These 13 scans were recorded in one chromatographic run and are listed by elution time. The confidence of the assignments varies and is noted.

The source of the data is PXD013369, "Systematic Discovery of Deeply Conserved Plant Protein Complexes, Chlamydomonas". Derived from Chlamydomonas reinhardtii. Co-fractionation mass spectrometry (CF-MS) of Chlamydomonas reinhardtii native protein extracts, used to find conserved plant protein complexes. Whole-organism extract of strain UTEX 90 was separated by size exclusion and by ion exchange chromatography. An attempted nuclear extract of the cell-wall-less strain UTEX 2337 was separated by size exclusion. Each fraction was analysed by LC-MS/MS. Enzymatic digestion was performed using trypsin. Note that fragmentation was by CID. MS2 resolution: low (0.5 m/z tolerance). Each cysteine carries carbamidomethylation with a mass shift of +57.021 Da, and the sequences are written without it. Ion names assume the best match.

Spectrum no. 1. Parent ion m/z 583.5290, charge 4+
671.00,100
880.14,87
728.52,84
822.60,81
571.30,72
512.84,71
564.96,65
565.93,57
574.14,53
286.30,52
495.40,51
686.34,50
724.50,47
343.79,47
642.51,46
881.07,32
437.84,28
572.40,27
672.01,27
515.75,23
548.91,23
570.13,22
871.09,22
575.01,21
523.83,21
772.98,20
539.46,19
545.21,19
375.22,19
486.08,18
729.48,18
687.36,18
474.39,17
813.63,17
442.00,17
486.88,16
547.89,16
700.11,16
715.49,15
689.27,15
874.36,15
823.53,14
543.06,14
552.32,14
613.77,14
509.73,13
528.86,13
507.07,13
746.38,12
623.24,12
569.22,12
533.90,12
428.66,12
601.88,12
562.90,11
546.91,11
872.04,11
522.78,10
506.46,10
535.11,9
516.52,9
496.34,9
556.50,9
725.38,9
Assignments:
- 286.30: y5 2+
- 343.79: y6 2+
- 375.22: y3
- 437.84: b9 2+
- 474.39: y4
- 495.40: b10 2+
- 523.83: b11 2+
- 545.21: b5
- 552.32: b12 2+
- 571.30: y5
- 572.40: y5 M+1
- 642.51: y12 2+
- 671.00: y13 2+
- 686.34: y6
- 687.36: y6 M+1
- 689.27: b7
- 724.50: b15 2+
- 728.52: y14 2+
- 746.38: b8
- 772.98: b16 2+
- 822.60: b17 2+
- 874.36: b9
- 880.14: b18 2+
Call: KSEAEGSGQDGGSKEPVDPVEAR selected as M+2
Certainty: 99%
Alternatives: none in contention
Mods: none
Chemical formula: C94H153N29O40
Calculated mass: 2328.0830 Da
Bond coverage: 13 of 22
Protein match: UBA domain-containing protein (CHLRE_01g030550v5, A0A2K3E6Q3)
Protein positions: 196-218

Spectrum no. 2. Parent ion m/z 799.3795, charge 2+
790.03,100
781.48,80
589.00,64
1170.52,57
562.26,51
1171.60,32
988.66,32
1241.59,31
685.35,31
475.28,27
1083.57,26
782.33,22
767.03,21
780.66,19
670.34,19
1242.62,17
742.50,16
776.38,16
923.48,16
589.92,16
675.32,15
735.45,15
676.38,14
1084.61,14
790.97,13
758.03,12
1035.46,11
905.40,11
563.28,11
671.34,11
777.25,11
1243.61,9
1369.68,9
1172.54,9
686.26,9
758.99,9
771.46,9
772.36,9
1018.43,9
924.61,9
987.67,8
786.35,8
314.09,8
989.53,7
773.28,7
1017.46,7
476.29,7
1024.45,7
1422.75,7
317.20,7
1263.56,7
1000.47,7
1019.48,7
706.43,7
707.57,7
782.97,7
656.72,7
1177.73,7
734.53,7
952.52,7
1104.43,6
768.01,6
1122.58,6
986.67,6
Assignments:
- 317.20: y3
- 475.28: y5
- 476.29: y5 M+1
- 562.26: y6
- 563.28: y6 M+1
- 656.72: y13 2+
- 675.32: y7
- 685.35: y14 2+
- 742.50: y15 2+
- 776.38: y8
- 790.03: precursor-H2O 2+
- 905.40: b9-NH3
- 923.48: y9
- 924.61: y9 M+1
- 1017.46: b10-H2O
- 1018.43: b10-NH3
- 1019.48: b10-NH3 M+1
- 1035.46: b10
- 1083.57: y10
- 1084.61: y10 M+1
- 1104.43: b11-H2O
- 1122.58: b11
- 1170.52: y11
- 1171.60: y11 M+1
- 1241.59: y12
- 1242.62: y12 M+1
- 1263.56: b13-NH3
- 1369.68: y14
- 1422.75: b15
Call: INGAASCM(ox)TLSGTAAR selected as M+1
Certainty: 99%
Alternatives: none in contention
Mods: oxidation on M8
Chemical formula: C62H109N21O24S2
Calculated mass: 1595.7396 Da
Bond coverage: 13 of 15
Protein match: Pherophorin domain-containing protein (CHLRE_01g047265v5, A0A2K3E7T6)
Protein positions: 504-519

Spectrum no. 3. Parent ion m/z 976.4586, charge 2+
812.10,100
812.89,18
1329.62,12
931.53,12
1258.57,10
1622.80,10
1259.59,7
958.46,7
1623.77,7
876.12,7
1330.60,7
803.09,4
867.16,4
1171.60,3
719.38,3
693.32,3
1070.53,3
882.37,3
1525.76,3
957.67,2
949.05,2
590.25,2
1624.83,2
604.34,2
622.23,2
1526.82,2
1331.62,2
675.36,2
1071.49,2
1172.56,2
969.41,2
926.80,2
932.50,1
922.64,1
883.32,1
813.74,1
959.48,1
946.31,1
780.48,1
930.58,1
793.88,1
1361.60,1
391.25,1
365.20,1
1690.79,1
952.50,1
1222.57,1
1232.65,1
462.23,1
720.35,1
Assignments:
- 391.25: y3
- 462.23: y4
- 590.25: y5
- 604.34: b6-H2O
- 622.23: b6
- 675.36: b7-H2O
- 693.32: b7
- 719.38: y6
- 720.35: y6 M+1
- 803.09: y15-H2O 2+
- 812.10: y15 2+
- 867.16: y16-H2O 2+
- 876.12: y16 2+
- 882.37: y7
- 883.32: y7 M+1
- 969.41: y8
- 1070.53: y9
- 1071.49: y9 M+1
- 1171.60: y10
- 1172.56: y10 M+1
- 1232.65: b12
- 1258.57: y11
- 1259.59: y11 M+1
- 1329.62: y12
- 1330.60: y12 M+1
- 1361.60: b13
- 1525.76: y14
- 1526.82: y14 M+1
- 1622.80: y15
- 1623.77: y15 M+1
Call: EAQPPVASTTSYEQAESR selected as M+1
Certainty: 99%
Alternatives: none in contention
Mods: none
Chemical formula: C81H127N23O33
Calculated mass: 1949.8967 Da
Bond coverage: 13 of 17
Protein match: Protein kinase domain-containing protein (CHLRE_16g688526v5, A0A2K3CW77)
Protein positions: 1069-1086

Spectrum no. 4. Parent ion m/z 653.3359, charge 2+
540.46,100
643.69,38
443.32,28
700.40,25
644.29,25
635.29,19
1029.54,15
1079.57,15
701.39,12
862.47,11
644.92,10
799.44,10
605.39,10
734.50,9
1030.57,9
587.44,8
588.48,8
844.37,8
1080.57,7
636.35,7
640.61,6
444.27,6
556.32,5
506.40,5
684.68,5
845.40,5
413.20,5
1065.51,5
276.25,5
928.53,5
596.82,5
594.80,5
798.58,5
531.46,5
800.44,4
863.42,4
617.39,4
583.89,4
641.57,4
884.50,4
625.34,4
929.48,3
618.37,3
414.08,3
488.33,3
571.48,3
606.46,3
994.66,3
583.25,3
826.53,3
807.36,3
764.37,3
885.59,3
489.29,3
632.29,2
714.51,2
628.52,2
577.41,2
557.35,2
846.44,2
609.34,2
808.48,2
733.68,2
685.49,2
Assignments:
- 276.25: b2
- 443.32: y5
- 444.27: y5 M+1
- 488.33: b4-H2O
- 556.32: y6
- 557.35: y6 M+1
- 577.41: a5
- 605.39: b5
- 606.46: b5 M+1
- 625.34: y7-H2O
- 643.69: precursor-H2O 2+
- 700.40: y8
- 701.39: y8 M+1
- 799.44: y9
- 800.44: y9 M+1
- 844.37: b8-H2O
- 862.47: b8
- 863.42: b8 M+1
- 928.53: y10
- 929.48: y10 M+1
- 1029.54: y11
- 1030.57: y11 M+1
Call: FQTEVGSLPGGGR selected as M+1
Certainty: 99%
Alternatives: none in contention
Mods: none
Chemical formula: C56H89N17O19
Calculated mass: 1303.6521 Da
Bond coverage: 6 of 12
Protein match: SAP domain-containing protein (CHLRE_13g607500v5, A0A2K3D1K3)
Protein positions: 139-151

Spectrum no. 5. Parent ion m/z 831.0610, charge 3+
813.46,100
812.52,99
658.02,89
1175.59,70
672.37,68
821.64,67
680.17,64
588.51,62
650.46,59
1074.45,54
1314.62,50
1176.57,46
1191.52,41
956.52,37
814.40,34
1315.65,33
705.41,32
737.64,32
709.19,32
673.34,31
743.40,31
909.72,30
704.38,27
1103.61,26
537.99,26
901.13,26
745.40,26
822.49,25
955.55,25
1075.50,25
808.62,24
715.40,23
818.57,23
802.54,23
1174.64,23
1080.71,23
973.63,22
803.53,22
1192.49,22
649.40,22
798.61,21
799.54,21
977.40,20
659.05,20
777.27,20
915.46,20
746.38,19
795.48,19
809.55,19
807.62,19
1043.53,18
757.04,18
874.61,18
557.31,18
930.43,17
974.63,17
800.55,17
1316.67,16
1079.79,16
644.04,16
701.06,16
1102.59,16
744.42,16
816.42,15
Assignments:
- 557.31: y5-H2O
- 588.51: y11 2+
- 658.02: b15 2+
- 672.37: y6
- 673.34: y6 M+1
- 715.40: b9
- 743.40: y7
- 744.42: y7 M+1
- 745.40: y14 2+
- 757.04: b17 2+
- 909.72: b20 2+
- 977.40: y9
- 1175.59: y11
- 1176.57: y11 M+1
- 1314.62: b15
- 1315.65: b15 M+1
Call: SDGAGGGGRPSTSNLPTFSAPDDVAR selected as M+2
Certainty: 90%
Alternatives: none in contention
Mods: none
Chemical formula: C102H161N33O40
Calculated mass: 2488.1579 Da
Bond coverage: 6 of 25
Protein match: adenylate kinase (CHLRE_06g249900v5, A8HYW3)
Protein positions: 213-238

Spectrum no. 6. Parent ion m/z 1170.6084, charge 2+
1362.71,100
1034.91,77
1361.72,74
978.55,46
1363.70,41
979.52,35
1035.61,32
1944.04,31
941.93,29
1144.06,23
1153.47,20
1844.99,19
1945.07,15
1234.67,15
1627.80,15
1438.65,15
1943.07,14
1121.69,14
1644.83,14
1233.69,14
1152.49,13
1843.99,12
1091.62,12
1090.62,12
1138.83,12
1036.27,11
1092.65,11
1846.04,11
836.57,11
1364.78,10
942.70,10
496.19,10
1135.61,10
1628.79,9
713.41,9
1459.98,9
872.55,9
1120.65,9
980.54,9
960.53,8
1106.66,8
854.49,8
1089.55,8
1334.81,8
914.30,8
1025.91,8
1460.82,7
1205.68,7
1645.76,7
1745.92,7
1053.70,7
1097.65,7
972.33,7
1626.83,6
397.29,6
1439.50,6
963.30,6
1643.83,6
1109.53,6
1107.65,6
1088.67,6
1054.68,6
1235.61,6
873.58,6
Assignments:
- 397.29: y3
- 496.19: y4
- 713.41: b7
- 960.53: y9-H2O
- 978.55: y9
- 979.52: y9 M+1
- 1034.91: y18 2+
- 1053.70: b19 2+
- 1088.67: y10-H2O
- 1089.55: y10-NH3
- 1106.66: y10
- 1107.65: y10 M+1
- 1120.65: b10 or y20 2+
- 1205.68: a11
- 1233.69: b11
- 1361.72: b12
- 1643.83: b15
- 1843.99: b17
- 1943.07: b18
Call: VGDGEVRPFYLQPGQTVVYSK selected as M+1
Certainty: 80%
Alternatives: VGDGEVRPFYLQ(deam)PGQTVVYSK (15%)
Deamidation and a 13C precursor both add about 1 Da.
Protein match: 20 kDa chaperonin, chloroplastic (CHLRE_12g505850v5, A8IJY7)
Protein positions: 83-103

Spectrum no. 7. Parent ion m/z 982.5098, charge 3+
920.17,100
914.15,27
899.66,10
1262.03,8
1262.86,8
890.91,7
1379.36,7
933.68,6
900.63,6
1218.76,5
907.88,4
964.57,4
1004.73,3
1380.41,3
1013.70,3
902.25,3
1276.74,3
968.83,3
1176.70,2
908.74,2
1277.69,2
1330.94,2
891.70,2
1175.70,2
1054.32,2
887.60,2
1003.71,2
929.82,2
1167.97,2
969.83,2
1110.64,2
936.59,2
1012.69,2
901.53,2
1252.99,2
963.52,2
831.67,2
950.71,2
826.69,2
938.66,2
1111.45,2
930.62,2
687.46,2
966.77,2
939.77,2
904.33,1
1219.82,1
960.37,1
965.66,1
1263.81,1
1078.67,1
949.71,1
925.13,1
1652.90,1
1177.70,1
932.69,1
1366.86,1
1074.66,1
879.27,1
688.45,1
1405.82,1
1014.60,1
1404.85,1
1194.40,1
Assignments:
- 899.66: y8
- 900.63: y8 M+1
- 968.83: y20 2+
- 1013.70: b22-H2O 2+
- 1167.97: y24 2+
- 1175.70: y10
- 1262.03: y26 2+
- 1276.74: y11
- 1277.69: y11 M+1
Call: SVPHSTDIVAAGGVGSGSSTYIPDLEGLKK selected as M+3
Certainty: 90%
Alternatives: none in contention
Mods: none
Chemical formula: C128H208N34O45
Calculated mass: 2941.5033 Da
Bond coverage: 6 of 29
Protein match: Splicing factor 3A subunit 1 (CHLRE_06g307450v5, A0A2K3DRF1)
Protein positions: 19-48

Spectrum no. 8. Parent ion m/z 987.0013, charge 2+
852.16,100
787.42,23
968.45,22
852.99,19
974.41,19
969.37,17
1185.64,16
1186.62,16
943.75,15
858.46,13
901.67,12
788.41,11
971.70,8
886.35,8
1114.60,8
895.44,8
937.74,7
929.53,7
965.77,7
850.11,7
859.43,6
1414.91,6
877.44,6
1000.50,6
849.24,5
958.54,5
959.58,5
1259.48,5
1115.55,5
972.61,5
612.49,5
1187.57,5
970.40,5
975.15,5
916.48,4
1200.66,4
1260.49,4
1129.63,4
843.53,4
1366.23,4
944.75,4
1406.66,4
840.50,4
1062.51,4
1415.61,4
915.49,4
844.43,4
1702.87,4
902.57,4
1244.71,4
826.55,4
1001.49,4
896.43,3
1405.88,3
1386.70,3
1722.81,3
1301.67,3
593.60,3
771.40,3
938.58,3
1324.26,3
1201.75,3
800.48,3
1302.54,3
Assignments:
- 787.42: y6
- 788.41: y6 M+1
- 840.50: y7-H2O
- 843.53: b9
- 852.16: y16 2+
- 858.46: y7
- 859.43: y7 M+1
- 901.67: y17 2+
- 929.53: y8
- 1000.50: y9
- 1001.49: y9 M+1
- 1114.60: b12
- 1115.55: b12 M+1
- 1129.63: y10
- 1185.64: b13
- 1200.66: y11
- 1201.75: y11 M+1
- 1702.87: y16
Call: VAVPGYNAAEAAAPLESWR selected as M+1
Certainty: 90%
Alternatives: none in contention
Mods: none
Chemical formula: C89H134N24O27
Calculated mass: 1970.9850 Da
Bond coverage: 8 of 18
Protein match: Uncharacterized protein (CHLRE_02g147500v5, A0A2K3E3N2)
Protein positions: 248-266

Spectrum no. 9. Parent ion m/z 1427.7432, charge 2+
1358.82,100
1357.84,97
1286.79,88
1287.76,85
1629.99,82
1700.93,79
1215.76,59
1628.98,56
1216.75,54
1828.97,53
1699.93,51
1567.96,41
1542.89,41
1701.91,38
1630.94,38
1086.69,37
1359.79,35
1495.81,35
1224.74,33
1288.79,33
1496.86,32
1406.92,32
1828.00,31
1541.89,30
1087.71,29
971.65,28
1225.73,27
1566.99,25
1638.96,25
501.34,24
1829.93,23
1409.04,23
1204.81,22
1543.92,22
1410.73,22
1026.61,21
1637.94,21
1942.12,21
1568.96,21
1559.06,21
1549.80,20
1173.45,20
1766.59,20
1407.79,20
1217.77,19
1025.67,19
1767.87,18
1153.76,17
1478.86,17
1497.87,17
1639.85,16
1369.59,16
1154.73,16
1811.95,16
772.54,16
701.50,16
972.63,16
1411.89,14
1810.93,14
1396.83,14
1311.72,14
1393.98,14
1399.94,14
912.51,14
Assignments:
- 501.34: y5
- 701.50: y7
- 772.54: y8
- 912.51: b10
- 971.65: y10
- 972.63: y10 M+1
- 1025.67: b11
- 1086.69: y11
- 1087.71: y11 M+1
- 1153.76: b12
- 1215.76: y12
- 1216.75: y12 M+1
- 1224.74: b13
- 1225.73: b13 M+1
- 1286.79: y13
- 1287.76: y13 M+1
- 1311.72: b14
- 1357.84: y14
- 1358.82: y14 M+1
- 1396.83: a15
- 1406.92: b15-H2O
- 1478.86: b16-NH3
- 1495.81: b16
- 1496.86: b16 M+1
- 1541.89: y16
- 1549.80: b17-NH3
- 1566.99: b17
- 1628.98: y17
- 1637.94: b18
- 1638.96: b18 M+1
- 1699.93: y18
- 1810.93: y19-NH3
- 1811.95: y19-NH3 M+1
- 1828.00: y19
Call: AAAAEAQLADLQASLAAAEDQAATVAAALR selected as M+2
Certainty: 85%
Alternatives: none in contention
Mods: none
Chemical formula: C120H202N36O44
Calculated mass: 2851.4676 Da
Bond coverage: 13 of 29
Protein match: Uncharacterized protein (CHLRE_07g336750v5, A0A2K3DKA0)
Protein positions: 1287-1316

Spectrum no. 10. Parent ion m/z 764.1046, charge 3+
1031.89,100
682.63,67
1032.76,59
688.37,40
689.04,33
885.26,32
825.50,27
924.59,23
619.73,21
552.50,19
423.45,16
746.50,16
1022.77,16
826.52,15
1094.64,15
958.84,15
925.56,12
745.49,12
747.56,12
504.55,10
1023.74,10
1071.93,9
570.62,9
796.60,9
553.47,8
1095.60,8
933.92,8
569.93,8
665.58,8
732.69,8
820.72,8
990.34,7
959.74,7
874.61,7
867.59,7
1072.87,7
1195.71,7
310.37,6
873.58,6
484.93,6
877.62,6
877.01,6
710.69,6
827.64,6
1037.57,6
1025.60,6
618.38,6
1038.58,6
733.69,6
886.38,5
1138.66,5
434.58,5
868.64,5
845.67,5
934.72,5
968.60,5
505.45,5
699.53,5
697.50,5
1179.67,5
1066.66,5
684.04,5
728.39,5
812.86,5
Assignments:
- 310.37: y2
- 423.45: y3
- 552.50: y4
- 553.47: y4 M+1
- 665.58: y5
- 682.63: b15 2+
- 732.69: b16 2+
- 825.50: y6
- 826.52: y6 M+1
- 924.59: y7
- 925.56: y7 M+1
- 990.34: b20 2+
- 1022.77: b11
- 1023.74: b11 M+1
- 1031.89: y20 2+
- 1037.57: y8
- 1071.93: b21 2+
- 1094.64: y9
- 1095.60: y9 M+1
- 1195.71: y10
Call: IIPAIATATAVATGLVCLELYK selected as M+2
Certainty: 99%
Alternatives: none in contention
Mods: only the fixed ones
Chemical formula: C105H178N24O30S
Calculated mass: 2287.2861 Da
Bond coverage: 12 of 21
Protein match: E1 ubiquitin-activating enzyme (CHLRE_09g386400v5, A8J1C1)
Protein positions: 902-923

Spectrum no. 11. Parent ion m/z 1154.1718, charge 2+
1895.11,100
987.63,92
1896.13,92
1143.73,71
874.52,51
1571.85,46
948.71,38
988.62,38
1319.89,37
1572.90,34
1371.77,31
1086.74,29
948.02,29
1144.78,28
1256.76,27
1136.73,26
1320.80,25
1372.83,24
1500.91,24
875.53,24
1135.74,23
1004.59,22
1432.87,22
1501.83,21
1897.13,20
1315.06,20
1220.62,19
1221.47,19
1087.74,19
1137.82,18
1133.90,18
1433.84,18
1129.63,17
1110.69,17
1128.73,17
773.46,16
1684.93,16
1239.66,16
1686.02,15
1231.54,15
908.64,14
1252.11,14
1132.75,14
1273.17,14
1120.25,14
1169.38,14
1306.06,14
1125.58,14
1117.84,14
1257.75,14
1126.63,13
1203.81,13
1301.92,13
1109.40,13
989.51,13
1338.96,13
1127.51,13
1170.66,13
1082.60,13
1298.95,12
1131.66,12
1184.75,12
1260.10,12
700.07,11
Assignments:
- 773.46: y7
- 874.52: y8
- 875.53: y8 M+1
- 948.02: y18 2+
- 987.63: y9
- 988.62: y9 M+1
- 1086.74: y10
- 1087.74: y10 M+1
- 1135.74: a12
- 1143.73: y11
- 1220.62: b13
- 1256.76: y12
- 1257.75: y12 M+1
- 1319.89: b14
- 1320.80: b14 M+1
- 1371.77: y13
- 1372.83: y13 M+1
- 1432.87: b15
- 1433.84: b15 M+1
- 1500.91: y14
- 1501.83: y14 M+1
- 1571.85: y15
- 1572.90: y15 M+1
- 1684.93: y16
- 1686.02: y16 M+1
- 1895.11: y18
- 1896.13: y18 M+1
Call: ALGAVPILAEDLGVITTDVVALR selected as M+1
Certainty: 99%
Alternatives: none in contention
Mods: none
Chemical formula: C104H180N26O32
Calculated mass: 2305.3257 Da
Bond coverage: 11 of 22

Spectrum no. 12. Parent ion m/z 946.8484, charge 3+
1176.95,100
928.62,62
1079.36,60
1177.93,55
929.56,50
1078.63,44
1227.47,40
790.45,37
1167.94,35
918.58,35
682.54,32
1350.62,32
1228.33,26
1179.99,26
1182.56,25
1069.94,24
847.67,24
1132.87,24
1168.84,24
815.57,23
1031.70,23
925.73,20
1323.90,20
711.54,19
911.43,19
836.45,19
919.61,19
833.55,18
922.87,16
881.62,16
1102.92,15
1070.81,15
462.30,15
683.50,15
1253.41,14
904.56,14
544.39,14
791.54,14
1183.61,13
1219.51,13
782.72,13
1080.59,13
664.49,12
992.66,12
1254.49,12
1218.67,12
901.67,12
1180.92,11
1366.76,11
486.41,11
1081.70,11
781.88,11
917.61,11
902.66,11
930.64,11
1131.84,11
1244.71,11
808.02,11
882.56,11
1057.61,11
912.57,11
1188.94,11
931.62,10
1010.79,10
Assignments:
- 462.30: y4
- 486.41: b5
- 664.49: b7-H2O
- 682.54: b7
- 683.50: b7 M+1
- 790.45: y7
- 791.54: y7 M+1
- 836.45: b9
- 847.67: b18 2+
- 918.58: y8
- 919.61: y8 M+1
- 992.66: b11
- 1031.70: y9 or b12-H2O
- 1078.63: y21 2+
- 1176.95: y23 2+
- 1179.99: b24-H2O 2+
- 1188.94: b24 2+
- 1227.47: y24 2+
- 1253.41: b25 2+
Call: ASLITPVPGGVGPMTIAMLLQNTLESAR selected as M+1
Certainty: 90%
Alternatives: none in contention
Mods: none
Chemical formula: C124H213N33O38S2
Calculated mass: 2836.5191 Da
Bond coverage: 10 of 27
Protein match: Uncharacterized protein (CHLRE_03g182450v5, A8JH65)
Protein positions: 303-330

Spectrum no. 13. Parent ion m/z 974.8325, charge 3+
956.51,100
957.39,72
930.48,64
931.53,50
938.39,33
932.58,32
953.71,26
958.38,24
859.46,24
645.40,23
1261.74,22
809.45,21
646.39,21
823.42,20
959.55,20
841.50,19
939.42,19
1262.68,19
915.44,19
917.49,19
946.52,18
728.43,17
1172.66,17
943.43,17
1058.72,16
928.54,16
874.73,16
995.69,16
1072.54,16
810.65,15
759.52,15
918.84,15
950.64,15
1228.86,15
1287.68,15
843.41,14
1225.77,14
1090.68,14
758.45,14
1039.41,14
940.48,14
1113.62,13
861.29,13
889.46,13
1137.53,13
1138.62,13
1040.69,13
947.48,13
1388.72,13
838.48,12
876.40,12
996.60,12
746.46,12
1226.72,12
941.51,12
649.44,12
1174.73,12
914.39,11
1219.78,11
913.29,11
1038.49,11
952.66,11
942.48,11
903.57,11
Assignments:
- 649.44: y6
- 759.52: b13 2+
- 874.73: b15 2+
- 915.44: b9
- 930.48: y9
- 995.69: b17 2+
- 1058.72: y10
- 1172.66: y11
- 1225.77: b11
- 1388.72: b12
Call: LGLALNFSVFYYEVMNQPALACSLAK selected as M+3
Certainty: 90%
Alternatives: none in contention
Mods: only the fixed ones
Chemical formula: C135H207N31O37S2
Calculated mass: 2918.4711 Da
Bond coverage: 8 of 25
Protein match: 14-3-3-like protein (erb14, Q7X7A7)
Protein positions: 175-200